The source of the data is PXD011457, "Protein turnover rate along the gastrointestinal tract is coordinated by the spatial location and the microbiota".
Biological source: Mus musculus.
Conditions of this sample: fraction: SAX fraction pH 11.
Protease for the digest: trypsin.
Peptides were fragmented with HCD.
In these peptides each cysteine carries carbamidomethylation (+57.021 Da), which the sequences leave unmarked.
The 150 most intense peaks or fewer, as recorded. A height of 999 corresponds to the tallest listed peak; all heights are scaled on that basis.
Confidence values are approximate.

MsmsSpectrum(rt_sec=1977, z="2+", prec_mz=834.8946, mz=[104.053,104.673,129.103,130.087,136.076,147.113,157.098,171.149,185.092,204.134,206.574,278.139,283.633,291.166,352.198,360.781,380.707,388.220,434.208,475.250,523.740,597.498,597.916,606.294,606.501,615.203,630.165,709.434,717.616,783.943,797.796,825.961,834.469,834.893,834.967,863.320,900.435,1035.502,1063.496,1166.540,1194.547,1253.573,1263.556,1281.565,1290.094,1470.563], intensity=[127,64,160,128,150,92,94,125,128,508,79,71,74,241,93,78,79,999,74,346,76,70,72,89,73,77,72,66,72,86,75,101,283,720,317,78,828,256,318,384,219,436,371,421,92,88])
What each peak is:
y1+ +K 147.11
y2+ +G 204.13
y3+ +S 291.17
y4+ +P 388.22
y5+ +S 475.25
y6+ +M 606.29
b8+ 900.44
b9+ +Y 1063.50
b10+ +M 1194.55
b11+ +S 1281.57
y1-H2O+ 129.10
y1-NH3+ 130.09
b9-NH3++ 523.74
b11-H2O+ 1263.56
a2+ 171.15
a9+ 1035.50
a10+ 1166.54
a11+ 1253.57
precursor++ 834.89
SP-CO internal 157.10
SP internal 185.09
Imm-M 104.05
Imm-Y 136.08
Candidate sequences:
- VVCRANAEYMSPSGK, 99%
PTMs: only the fixed ones
Elemental formula: C69H113N21O23S2
Calculated mass: 1667.7760 Da
Error: -0.8 ppm
Bonds covered: 7 of 14
From protein: Metaxin-2 (Mtx2, O88441)
Measured neutral mass: 1667.775 Da